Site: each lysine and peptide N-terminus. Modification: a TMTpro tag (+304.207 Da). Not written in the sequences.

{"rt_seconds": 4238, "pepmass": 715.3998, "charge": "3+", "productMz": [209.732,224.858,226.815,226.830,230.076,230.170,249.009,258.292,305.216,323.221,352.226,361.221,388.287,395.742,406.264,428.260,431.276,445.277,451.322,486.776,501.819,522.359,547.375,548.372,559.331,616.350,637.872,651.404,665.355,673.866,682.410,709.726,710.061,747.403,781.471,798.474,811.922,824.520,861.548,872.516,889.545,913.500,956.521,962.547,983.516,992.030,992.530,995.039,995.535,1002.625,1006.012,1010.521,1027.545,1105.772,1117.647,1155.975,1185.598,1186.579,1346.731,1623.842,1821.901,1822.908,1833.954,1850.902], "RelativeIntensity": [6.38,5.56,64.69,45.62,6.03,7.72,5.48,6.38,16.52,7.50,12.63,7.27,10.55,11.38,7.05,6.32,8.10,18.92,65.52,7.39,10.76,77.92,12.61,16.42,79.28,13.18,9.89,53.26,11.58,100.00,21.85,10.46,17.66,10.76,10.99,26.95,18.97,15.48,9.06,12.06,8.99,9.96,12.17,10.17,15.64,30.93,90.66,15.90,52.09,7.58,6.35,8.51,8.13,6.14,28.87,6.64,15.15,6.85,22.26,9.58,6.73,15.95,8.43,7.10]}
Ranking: {"RLESVLDNDFEAK": "very high"}
Modifications: only the fixed ones
Error: +0.3 ppm
Bond coverage: 10 of 12
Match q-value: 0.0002
Source protein: Possible GTP cyclohydrolase II (Bd1094, Q6MNY1)
Taxon: Bdellovibrio bacteriovorus
Order not fixed by the main ion series: R1-E3
Fragment annotation:
230.08,int DN
305.22,cleaved tag
352.23,b3++
395.74,b4++
445.28,b5++
451.32,y1
501.82,b6++
522.36,y2
559.33,b7++
616.35,b8++
651.40,y3
665.36,b9-NH3++
673.87,b9++
709.73,precursor-NH3+++
710.06,precursor-NH3+++ M+1
747.40,b10++
798.47,y4
811.92,b11++
861.55,a5
872.52,b5-NH3
889.55,b5
913.50,y5
1002.63,b6
1010.52,y6-NH3
1027.55,y6
1117.65,b7
1346.73,b9

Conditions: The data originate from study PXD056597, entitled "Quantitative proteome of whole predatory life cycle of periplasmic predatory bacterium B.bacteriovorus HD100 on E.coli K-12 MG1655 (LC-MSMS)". Sample source (organism): Bdellovibrio bacteriovorus HD100. The sample: strain: HD100 and K-12 MG1655; material: cell pellet; genotype: wild type; medium: Ca/HEPES buffer. Proteins were proteolysed with trypsin. Data were collected on Orbitrap Fusion Lumos.